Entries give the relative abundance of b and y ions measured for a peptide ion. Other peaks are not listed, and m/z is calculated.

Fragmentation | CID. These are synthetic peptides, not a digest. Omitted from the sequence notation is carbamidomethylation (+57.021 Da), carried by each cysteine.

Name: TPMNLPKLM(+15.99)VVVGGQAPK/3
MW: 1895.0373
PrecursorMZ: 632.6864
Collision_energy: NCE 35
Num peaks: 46
199.108 5 b2
222.134 1 y4^2+
244.166 10 y2
279.156 1 y6^2+
315.203 6 y3
328.690 4 y7^2+
330.148 4 b3
378.224 2 y8^2+
391.715 5 b7^2+
443.261 5 y4
444.191 9 b4
448.257 3 b8^2+
500.283 20 y5
501.276 13 y10^2+
521.775 9 b9^2+
557.275 100 b5
557.304 100 y6
571.309 28 b10^2+
620.843 58 b11^2+
654.328 6 b6
656.373 67 y7
670.377 93 b12^2+
670.392 93 y13^2+
698.888 16 b13^2+
726.934 28 y14^2+
727.399 28 b14^2+
755.441 34 y8
782.423 9 b7
783.955 33 y15^2+
791.428 8 b15^2+
826.947 17 b16^2+
849.476 26 y16^2+
854.509 12 y9
875.473 9 b17^2+
895.507 4 b8
898.002 5 y17^2+
1001.545 2 y10
1042.542 2 b9
1114.629 1 y11
1141.611 4 b10
1240.679 2 b11
1242.724 2 y12
1339.748 1 b12
1339.777 1 y13
1396.769 1 b13
1452.861 1 y14

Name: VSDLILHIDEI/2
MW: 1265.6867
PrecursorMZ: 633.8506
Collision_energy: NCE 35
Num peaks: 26
187.108 2 b2
261.145 6 y2
302.135 10 b3
313.661 1 y5^2+
370.203 2 y6^2+
376.171 5 y3
415.219 15 b4
446.269 1 b8^2+
483.287 3 y8^2+
489.255 8 y4
503.782 14 b9^2+
528.303 26 b5
540.800 1 y9^2+
568.303 100 b10^2+
584.316 3 y10^2+
626.314 25 y5
641.387 4 b6
739.398 52 y6
778.446 23 b7
852.483 32 y7
891.530 26 b8
965.567 9 y8
1006.557 50 b9
1080.594 20 y9
1135.599 70 b10
1167.626 6 y10

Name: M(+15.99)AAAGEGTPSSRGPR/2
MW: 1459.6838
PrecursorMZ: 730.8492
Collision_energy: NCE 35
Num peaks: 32
219.080 4 b2
272.172 4 y2
290.117 8 b3
329.193 22 y3
361.154 5 b4
378.709 1 y7^2+
418.175 3 b5
457.744 100 y9^2+
485.294 3 y4
522.265 3 y10^2+
547.218 15 b6
550.776 8 y11^2+
566.756 2 b12^2+
572.326 4 y5
586.294 13 y12^2+
621.813 18 y13^2+
643.793 3 b14^2+
657.331 18 y14^2+
659.358 4 y6
705.287 10 b8
756.411 25 y7
857.459 2 y8
889.372 1 b10
914.480 63 y9
1043.523 3 y10
1100.544 4 y11
1132.505 11 b12
1171.581 2 y12
1189.527 6 b13
1242.619 1 y13
1286.579 3 b14
1313.656 1 y14

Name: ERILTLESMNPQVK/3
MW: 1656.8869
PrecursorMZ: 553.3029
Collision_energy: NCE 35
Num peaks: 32
200.121 3 b3^2+
236.150 3 y4^2+
246.181 9 y2
286.151 1 b2
293.171 8 y5^2+
307.187 1 b5^2+
363.729 5 b6^2+
374.240 7 y3
399.235 1 b3
402.208 23 y7^2+
428.250 35 b7^2+
466.729 17 y8^2+
471.293 92 y4
512.319 7 b4
523.271 31 y9^2+
537.287 22 b9^2+
585.336 86 y5
594.308 95 b10^2+
613.367 13 b5
630.337 6 y11^2+
642.834 8 b11^2+
686.879 4 y12^2+
706.864 22 b12^2+
716.376 47 y6
726.451 14 b6
756.398 100 b13^2+
803.408 30 y7
855.493 18 b7
932.451 15 y8
942.525 5 b8
1045.535 1 y9
1073.566 3 b9

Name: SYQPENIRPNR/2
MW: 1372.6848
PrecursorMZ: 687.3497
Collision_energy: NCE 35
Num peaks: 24
251.103 11 b2
289.162 2 y2
328.204 1 y5^2+
379.161 9 b3
385.225 54 y6^2+
386.215 76 y3
449.746 3 y7^2+
476.214 2 b4
498.273 100 y8^2+
542.316 7 y4
543.272 3 b9^2+
562.302 19 y9^2+
600.294 1 b10^2+
605.257 4 b5
655.400 8 y5
719.299 2 b6
769.443 15 y6
832.384 5 b7
898.485 2 y7
988.485 54 b8
995.538 37 y8
1085.537 1 b9
1123.597 2 y9
1199.580 27 b10

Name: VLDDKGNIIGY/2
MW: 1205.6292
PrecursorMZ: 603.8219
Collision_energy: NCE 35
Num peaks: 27
182.081 16 y1
213.160 17 b2
239.103 55 y2
286.158 1 b5^2+
314.669 1 b6^2+
328.187 6 b3
352.187 26 y3
428.232 8 b8^2+
440.232 1 y8^2+
443.214 6 b4
465.271 8 y4
484.774 24 b9^2+
497.746 2 y9^2+
513.285 33 b10^2+
554.288 10 y10^2+
571.309 7 b5
579.314 2 y5
628.330 1 b6
636.335 5 y6
742.373 10 b7
764.430 2 y7
855.457 73 b8
879.457 8 y8
968.541 100 b9
994.484 90 y9
1025.563 23 b10
1107.568 3 y10

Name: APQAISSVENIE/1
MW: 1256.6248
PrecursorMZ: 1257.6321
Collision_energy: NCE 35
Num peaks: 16
368.193 1 b4
481.277 6 b5
504.230 1 y4
568.309 5 b6
603.298 1 y5
655.341 2 b7
690.330 1 y6
754.409 10 b8
777.362 3 y7
883.452 13 b9
890.447 2 y8
961.484 4 y9
997.495 21 b10
1089.542 2 y10
1110.579 100 b11
1186.595 1 y11

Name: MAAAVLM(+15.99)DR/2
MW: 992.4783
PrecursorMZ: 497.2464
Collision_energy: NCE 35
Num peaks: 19
175.119 11 y1
203.085 17 b2
274.122 28 b3
290.146 8 y2
325.171 1 y5^2+
345.159 28 b4
360.689 1 y6^2+
396.208 13 y7^2+
431.726 3 y8^2+
437.181 26 y3
444.228 57 b5
550.265 100 y4
557.312 16 b6
649.334 54 y5
704.347 7 b7
720.371 30 y6
791.408 47 y7
819.374 3 b8
862.445 9 y8

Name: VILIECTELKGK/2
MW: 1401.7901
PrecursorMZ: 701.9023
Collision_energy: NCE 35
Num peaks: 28
204.134 6 y2
213.160 20 b2
326.244 40 b3
332.229 9 y3
338.205 1 y6^2+
418.221 1 y7^2+
439.328 8 b4
445.313 15 y4
482.742 9 y8^2+
539.284 22 y9^2+
568.370 7 b5
574.356 10 y5
595.826 92 y10^2+
600.339 1 b10^2+
628.850 3 b11^2+
652.368 18 y11^2+
675.404 14 y6
728.401 4 b6
829.449 3 b7
835.434 44 y7
958.491 19 b8
964.477 100 y8
1071.575 13 b9
1077.561 69 y9
1190.645 39 y10
1199.670 2 b10
1256.692 6 b11
1303.729 1 y11

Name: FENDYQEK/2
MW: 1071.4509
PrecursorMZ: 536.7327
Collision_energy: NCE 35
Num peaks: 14
276.155 4 y2
277.118 31 b2
391.161 4 b3
398.677 1 y6^2+
404.214 4 y3
463.199 1 y7^2+
506.188 9 b4
567.277 12 y4
669.251 2 b5
682.304 13 y5
796.347 100 y6
797.310 27 b6
925.390 8 y7
926.353 6 b7

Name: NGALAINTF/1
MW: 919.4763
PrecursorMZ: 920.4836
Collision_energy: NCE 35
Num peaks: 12
267.134 1 y2
356.193 9 b4
381.177 5 y3
427.230 55 b5
494.261 11 y4
540.314 100 b6
565.298 18 y5
654.357 33 b7
678.382 21 y6
749.419 5 y7
755.405 88 b8
806.441 5 y8

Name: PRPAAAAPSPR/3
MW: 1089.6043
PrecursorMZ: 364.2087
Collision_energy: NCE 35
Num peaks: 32
127.584 1 b2^2+
175.119 1 y1
176.111 1 b3^2+
180.106 1 y3^2+
211.629 1 b4^2+
228.632 39 y4^2+
247.148 1 b5^2+
254.161 1 b2
264.150 6 y5^2+
272.172 2 y2
282.666 10 b6^2+
299.669 1 y6^2+
318.185 100 b7^2+
335.188 1 y7^2+
351.214 1 b3
359.204 1 y3
366.711 1 b8^2+
370.706 1 y8^2+
410.227 1 b9^2+
419.233 1 y9^2+
422.251 1 b4
456.257 56 y4
458.754 1 b10^2+
493.288 3 b5
497.283 7 y10^2+
527.294 2 y5
564.325 12 b6
598.331 1 y6
635.362 14 b7
669.368 1 y7
740.405 1 y8
819.447 1 b9